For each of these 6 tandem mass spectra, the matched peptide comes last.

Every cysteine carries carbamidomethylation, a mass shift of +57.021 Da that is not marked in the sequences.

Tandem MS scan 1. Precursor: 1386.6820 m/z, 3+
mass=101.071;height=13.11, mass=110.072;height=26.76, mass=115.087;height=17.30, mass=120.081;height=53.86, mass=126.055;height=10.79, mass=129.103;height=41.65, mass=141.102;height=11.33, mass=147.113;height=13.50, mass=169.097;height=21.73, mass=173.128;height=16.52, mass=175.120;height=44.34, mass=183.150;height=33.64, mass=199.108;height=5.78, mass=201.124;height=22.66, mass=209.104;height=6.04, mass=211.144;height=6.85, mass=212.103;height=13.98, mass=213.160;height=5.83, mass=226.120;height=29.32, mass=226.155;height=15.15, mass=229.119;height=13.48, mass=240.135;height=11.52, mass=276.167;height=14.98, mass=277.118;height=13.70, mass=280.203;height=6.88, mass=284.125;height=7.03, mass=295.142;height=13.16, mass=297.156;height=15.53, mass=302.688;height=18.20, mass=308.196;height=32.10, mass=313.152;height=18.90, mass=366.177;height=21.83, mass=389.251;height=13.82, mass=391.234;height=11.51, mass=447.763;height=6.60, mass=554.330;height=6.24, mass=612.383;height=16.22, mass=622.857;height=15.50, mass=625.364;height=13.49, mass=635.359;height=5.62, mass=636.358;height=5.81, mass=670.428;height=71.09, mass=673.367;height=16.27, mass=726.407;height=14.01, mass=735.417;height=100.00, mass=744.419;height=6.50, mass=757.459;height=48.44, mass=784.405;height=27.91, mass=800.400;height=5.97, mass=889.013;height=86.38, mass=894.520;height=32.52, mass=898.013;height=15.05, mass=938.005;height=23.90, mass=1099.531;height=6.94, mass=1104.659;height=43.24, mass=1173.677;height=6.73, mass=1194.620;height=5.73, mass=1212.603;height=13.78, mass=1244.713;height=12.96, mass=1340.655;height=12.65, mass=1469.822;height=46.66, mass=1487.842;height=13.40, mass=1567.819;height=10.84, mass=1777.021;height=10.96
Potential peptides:
  KPNTLATEEDLQQFEFFDEPPIPQAS(+79.97)PIHSPALLTR as its M+1 isotope | 98%
Ion assignments: y1 175.120; y2 276.167; y3 389.251; y6 670.428; y7 757.459; y8 894.520; y8^2 447.763; y10 1104.659; y14 1567.819; y14^2 784.405; y17^2 938.005; b2 226.155; b5 554.330; b6 625.364; b7 726.407; b10 1099.531; b11 1212.603; b12 1340.655; y11-H3PO4 1173.677; y12-H3PO4 1244.713; y12-H3PO4^2 622.857; y14-H3PO4 1469.822; y14-H3PO4^2 735.417; y17-H3PO4 1777.021; y17-H3PO4^2 889.013; b11-H2O 1194.620; int PA-CO 141.102; int PA 169.097; int PI-CO 183.150; int DL-CO 201.124; int PI 211.144; int PN 212.103; int PQ 226.120; int DL 229.119; int FE 277.118; int PNT-H2O 295.142; int PQA 297.156; int PPI 308.196; int PNT 313.152; immonium Q 101.071; immonium H 110.072; immonium F 120.081

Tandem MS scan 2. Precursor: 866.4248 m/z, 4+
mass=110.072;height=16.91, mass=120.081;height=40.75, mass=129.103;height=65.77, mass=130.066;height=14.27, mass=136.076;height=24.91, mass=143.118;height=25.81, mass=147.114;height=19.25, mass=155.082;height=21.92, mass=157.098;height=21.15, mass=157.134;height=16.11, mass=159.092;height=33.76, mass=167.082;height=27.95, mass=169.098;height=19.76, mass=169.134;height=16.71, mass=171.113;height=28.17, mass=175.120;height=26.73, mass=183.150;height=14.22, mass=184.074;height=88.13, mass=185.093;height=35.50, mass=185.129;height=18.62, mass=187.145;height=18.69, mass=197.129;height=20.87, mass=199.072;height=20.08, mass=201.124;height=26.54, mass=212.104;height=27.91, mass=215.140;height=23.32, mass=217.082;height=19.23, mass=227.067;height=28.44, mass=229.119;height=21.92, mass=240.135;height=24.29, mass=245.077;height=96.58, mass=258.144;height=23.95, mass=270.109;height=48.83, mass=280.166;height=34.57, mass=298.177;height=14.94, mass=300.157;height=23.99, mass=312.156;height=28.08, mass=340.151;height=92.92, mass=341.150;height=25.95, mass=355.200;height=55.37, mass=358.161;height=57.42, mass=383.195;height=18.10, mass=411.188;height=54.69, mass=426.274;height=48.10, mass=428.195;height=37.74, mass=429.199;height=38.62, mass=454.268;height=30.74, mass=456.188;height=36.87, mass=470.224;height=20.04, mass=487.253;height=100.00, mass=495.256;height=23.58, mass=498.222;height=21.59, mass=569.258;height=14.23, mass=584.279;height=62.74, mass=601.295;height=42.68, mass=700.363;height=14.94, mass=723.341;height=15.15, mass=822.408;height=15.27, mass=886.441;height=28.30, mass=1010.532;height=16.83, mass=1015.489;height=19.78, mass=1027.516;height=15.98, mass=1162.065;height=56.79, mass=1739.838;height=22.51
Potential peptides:
  EDLAVSAPSLGVPGDWKPHFETIEWVNPNEK as its M+1 isotope | 90%
Ion assignments: y1 147.114; y4 487.253; y5 601.295; y6 700.363; y7 886.441; y8 1015.489; y14 1739.838; y16^2 1027.516; y19^2 1162.065; b2 245.077; b3 358.161; b4 429.199; y1-H2O 129.103; y2-H2O 258.144; y2-NH3^2 130.066; y4-NH3 470.224; b2-H2O 227.067; b3-H2O 340.151; b4-H2O 411.188; a2 217.082; int AV-CO 143.118; int PG 155.082; int GV 157.098; int LA-CO 157.134; int PS-H2O 167.082; int AP 169.098; int VP-CO 169.134; int AV 171.113; int PS 185.093; int LA 185.129; int TI-CO 187.145; int VP 197.129; int SL 201.124; int NP 212.104; int TI 215.140; int DL 229.119; int PGD 270.109; int PSL-H2O 280.166; int PSL 298.177; int DLA 300.157; int VSAP 355.200; int PSLGV 454.268; int PGDW 456.188; immonium H 110.072; immonium F 120.081; immonium W 159.092

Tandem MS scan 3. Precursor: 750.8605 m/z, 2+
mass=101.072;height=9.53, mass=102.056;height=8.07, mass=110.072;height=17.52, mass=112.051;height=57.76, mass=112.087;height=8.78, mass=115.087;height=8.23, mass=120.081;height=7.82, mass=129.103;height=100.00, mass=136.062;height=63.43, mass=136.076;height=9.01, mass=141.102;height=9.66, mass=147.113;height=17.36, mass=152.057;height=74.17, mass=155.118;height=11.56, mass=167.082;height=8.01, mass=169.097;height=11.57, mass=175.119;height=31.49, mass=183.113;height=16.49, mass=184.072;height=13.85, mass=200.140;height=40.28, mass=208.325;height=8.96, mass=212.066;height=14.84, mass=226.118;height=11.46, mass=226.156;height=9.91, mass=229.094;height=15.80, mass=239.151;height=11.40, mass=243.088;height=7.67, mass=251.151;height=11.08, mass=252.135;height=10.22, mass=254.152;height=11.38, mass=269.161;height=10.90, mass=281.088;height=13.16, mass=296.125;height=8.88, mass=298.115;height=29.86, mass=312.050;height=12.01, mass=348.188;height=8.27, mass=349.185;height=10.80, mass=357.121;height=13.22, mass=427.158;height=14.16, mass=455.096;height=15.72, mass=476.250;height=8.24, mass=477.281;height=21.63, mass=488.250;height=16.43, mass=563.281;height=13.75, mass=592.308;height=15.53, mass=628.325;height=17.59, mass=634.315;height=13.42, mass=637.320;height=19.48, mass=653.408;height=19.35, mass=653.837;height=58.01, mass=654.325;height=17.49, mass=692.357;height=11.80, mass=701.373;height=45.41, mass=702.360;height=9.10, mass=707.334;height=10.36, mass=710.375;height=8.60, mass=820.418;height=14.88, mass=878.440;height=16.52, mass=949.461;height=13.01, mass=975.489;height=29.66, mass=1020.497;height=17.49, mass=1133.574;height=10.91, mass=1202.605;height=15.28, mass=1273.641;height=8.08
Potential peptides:
  KAS(+79.97)LAELDDSSRK as its M+1 isotope | 99%
Ion assignments: y1 147.113; y4 477.281; y5 592.308; y6 707.334; y7 820.418; y8 949.461; y9 1020.497; y10 1133.574; b2 200.140; y1-H2O 129.103; y11-H3PO4 1202.605; y12-H3PO4 1273.641; y12-H3PO4^2 637.320; b2-NH3 183.113; b3-H3PO4 269.161; b12-H3PO4^2 628.325; prec-H3PO4^2 701.373; immonium E 102.056; immonium R-NH3 112.087

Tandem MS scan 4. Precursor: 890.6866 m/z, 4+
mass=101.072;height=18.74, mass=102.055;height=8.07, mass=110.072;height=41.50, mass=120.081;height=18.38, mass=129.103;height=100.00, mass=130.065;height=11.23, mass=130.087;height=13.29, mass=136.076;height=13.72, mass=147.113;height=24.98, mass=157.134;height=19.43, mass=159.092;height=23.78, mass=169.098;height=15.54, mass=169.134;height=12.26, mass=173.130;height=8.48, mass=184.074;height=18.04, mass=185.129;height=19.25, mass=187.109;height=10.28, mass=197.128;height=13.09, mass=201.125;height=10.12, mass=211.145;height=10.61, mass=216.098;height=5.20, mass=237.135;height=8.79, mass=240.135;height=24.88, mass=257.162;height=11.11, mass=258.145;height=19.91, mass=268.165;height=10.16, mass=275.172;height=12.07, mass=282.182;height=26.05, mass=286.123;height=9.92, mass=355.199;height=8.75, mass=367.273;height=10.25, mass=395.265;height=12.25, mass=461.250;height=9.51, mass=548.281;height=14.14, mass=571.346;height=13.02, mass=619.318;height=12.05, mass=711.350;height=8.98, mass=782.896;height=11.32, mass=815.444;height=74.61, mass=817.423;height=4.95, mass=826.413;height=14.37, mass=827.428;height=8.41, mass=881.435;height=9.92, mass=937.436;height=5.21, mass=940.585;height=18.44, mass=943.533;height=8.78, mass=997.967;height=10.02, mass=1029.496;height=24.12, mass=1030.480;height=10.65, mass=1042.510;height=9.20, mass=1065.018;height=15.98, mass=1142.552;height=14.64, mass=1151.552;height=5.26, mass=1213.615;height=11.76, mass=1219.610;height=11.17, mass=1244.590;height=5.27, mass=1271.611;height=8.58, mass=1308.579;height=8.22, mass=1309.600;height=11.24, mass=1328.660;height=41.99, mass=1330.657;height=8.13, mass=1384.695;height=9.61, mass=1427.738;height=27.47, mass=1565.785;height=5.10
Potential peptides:
  ALLSSLRDEIDDVHSQYDAATGEEKPVASWQK as its M+1 isotope | 90%
Ion assignments: y1 147.113; y2 275.172; y3 461.250; y4 548.281; y5 619.318; y7 815.444; y8 943.533; y18^2 997.967; y19^3 711.350; b2 185.129; b12 1328.660; b13 1427.738; b14^2 782.896; b15^2 826.413; b18^2 1029.496; b19^2 1065.018; y1-H2O 129.103; y1-NH3 130.087; y2-H2O 257.162; y2-NH3 258.145; b15-H2O^2 817.423; b16-H2O^2 881.435; b21-NH3^2 1142.552; a2 157.134; int PV-CO 169.134; int LS-CO 173.130; int PV 197.128; int LS 201.125; int SQ 216.098; int VH 237.135; int PVA 268.165; int EKP 355.199; immonium Q 101.072; immonium E 102.055; immonium H 110.072; immonium Y 136.076; immonium W 159.092

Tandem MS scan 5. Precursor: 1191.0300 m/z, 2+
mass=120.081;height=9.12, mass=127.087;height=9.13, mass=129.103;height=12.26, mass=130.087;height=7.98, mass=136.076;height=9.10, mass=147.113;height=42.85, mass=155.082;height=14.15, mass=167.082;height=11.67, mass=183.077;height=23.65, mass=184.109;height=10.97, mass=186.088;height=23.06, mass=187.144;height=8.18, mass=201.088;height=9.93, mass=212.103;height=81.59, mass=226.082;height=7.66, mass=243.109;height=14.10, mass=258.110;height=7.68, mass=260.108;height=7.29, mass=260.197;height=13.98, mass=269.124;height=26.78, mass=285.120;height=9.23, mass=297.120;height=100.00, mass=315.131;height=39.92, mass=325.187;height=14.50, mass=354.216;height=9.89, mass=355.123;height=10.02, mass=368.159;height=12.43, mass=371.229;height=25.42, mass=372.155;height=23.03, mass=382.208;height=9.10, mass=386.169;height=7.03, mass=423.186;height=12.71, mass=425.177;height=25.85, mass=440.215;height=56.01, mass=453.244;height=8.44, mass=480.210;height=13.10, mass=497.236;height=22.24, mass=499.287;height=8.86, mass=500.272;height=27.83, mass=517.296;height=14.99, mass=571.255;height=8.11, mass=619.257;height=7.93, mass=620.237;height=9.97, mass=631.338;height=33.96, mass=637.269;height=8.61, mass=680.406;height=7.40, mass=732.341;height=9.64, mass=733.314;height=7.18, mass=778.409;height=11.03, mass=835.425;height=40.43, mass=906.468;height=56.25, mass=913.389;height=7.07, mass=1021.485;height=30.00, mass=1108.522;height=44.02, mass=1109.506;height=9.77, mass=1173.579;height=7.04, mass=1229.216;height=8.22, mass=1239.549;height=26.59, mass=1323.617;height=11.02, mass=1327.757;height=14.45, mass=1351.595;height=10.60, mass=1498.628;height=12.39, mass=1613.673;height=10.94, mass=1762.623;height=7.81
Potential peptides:
  EANAGPNLDMQMSDAGFNQEIK as its M+1 isotope | 85%
  EANAGPN(+0.98)LDMQMSDAGFNQEIK | 10%
The extra dalton could be deamidation or an isotope peak.
Ion assignments (best match): y1 147.113; y2 260.197; y4 517.296; y5 631.338; y6 778.409; y7 835.425; y8 906.468; y9 1021.485; y10 1108.522; y11 1239.549; y14 1613.673; b2 201.088; b3 315.131; b4 386.169; y1-H2O 129.103; y1-NH3 130.087; y3-H2O 371.229; y4-H2O 499.287; y4-NH3 500.272; b2-H2O 183.077; b3-H2O 297.120; b4-H2O 368.159; b5-H2O 425.177; b7-NH3 637.269; int GP-CO 127.087; int GP 155.082; int PN-CO 184.109; int AN 186.088; int PN 212.103; int NQ 243.109; int QE 258.110; int MQ 260.108; int GPN 269.124; int PNL 325.187; int GPNL 382.208; int PNLD 440.215; int PNLDM 571.255; immonium F 120.081

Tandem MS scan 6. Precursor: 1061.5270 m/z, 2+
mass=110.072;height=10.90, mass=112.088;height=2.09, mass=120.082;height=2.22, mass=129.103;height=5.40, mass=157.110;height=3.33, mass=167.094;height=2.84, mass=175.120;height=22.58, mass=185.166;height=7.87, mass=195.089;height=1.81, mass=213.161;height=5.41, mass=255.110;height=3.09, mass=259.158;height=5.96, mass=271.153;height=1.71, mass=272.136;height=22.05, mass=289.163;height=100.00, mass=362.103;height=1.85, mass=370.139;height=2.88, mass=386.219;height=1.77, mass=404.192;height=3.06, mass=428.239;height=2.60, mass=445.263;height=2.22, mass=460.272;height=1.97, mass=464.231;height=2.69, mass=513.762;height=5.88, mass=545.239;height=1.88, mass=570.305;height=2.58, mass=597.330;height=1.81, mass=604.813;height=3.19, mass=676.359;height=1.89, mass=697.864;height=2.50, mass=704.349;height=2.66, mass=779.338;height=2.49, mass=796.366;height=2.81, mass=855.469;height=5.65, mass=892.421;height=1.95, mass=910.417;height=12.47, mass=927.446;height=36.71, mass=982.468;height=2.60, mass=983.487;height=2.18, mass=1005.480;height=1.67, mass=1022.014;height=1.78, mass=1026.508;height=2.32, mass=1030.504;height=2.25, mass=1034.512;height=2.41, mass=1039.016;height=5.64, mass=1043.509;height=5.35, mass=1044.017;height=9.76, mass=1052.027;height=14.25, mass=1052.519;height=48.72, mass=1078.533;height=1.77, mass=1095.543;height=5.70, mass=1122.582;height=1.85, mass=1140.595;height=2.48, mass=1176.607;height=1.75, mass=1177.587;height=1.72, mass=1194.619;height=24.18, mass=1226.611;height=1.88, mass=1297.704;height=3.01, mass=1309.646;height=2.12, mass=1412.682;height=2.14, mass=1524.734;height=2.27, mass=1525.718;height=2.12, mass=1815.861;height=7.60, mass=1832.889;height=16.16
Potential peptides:
  RFVGHTNDVLSVSFSADNR as its M+1 isotope | 99%
Ion assignments: y1 175.120; y2 289.163; y3 404.192; y7 796.366; y9 982.468; y10 1095.543; y11 1194.619; y12 1309.646; y14 1524.734; b4 460.272; b5 597.330; b8 927.446; b9 1026.508; b9^2 513.762; b10^2 570.305; b17 1832.889; y1-H2O 157.110; y2-H2O 271.153; y2-NH3 272.136; y5-NH3 545.239; y7-NH3 779.338; y10-NH3 1078.533; y11-H2O 1176.607; y11-NH3 1177.587; b3-NH3 386.219; b8-NH3 910.417; b10-NH3 1122.582; b11-H2O^2 604.813; b13-H2O^2 697.864; b17-NH3 1815.861; prec-H2O^2 1052.027; prec-NH3^2 1052.519; int GH-CO 167.094; int VL-CO 185.166; int GH 195.089; int VL 213.161; immonium H 110.072; immonium R-NH3 112.088; immonium F 120.082

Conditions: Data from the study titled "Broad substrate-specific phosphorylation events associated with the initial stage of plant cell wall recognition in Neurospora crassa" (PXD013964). Taxonomy: Neurospora crassa. Protease used: trypsin. The instrument was Q Exactive.